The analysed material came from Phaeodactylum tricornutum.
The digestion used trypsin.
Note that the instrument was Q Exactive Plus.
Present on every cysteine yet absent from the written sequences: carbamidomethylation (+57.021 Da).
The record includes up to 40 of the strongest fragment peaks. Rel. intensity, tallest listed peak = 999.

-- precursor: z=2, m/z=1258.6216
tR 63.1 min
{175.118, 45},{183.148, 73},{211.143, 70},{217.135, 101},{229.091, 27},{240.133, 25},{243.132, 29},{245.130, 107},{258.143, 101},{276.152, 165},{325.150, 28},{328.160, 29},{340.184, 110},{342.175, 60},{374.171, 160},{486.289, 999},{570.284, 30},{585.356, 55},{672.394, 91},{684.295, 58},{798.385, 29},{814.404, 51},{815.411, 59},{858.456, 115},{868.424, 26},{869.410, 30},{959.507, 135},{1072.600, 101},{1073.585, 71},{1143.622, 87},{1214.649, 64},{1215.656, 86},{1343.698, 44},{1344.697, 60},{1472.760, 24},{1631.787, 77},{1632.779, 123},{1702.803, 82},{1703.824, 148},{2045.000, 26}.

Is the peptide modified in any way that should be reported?
No.

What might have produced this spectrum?
MLEVNNLACQEAALTGESVPIEK (confidence 99%)

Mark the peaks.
{"y2": 276.152, "y4": 486.289, "y5": 585.356, "y6": 672.394, "y8": 858.456, "y9": 959.507, "y10": 1072.600, "y11": 1143.622, "y12": 1214.649, "y13": 1343.698, "y15": 1631.787, "y16": 1702.803, "b2": 245.130, "b3": 374.171, "b7": 814.404, "y2-H2O": 258.143, "b6-NH3": 684.295, "b8-NH3": 868.424, "a2": 217.135, "internal PI-CO": 183.148, "internal PI": 211.143, "internal NN": 229.091, "internal LE": 243.132, "internal VNN": 328.160, "internal PIE": 340.184, "internal NNL": 342.175, "y12 isotope": 1215.656, "y13 isotope": 1344.697, "y15 isotope": 1632.779}

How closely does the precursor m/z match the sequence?
Taking 1258.6222 as the calculated m/z, the error equals -0.5 ppm.

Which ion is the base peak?
m/z 486.289 is y4: the last 4 residues (PIEK), charge 1+.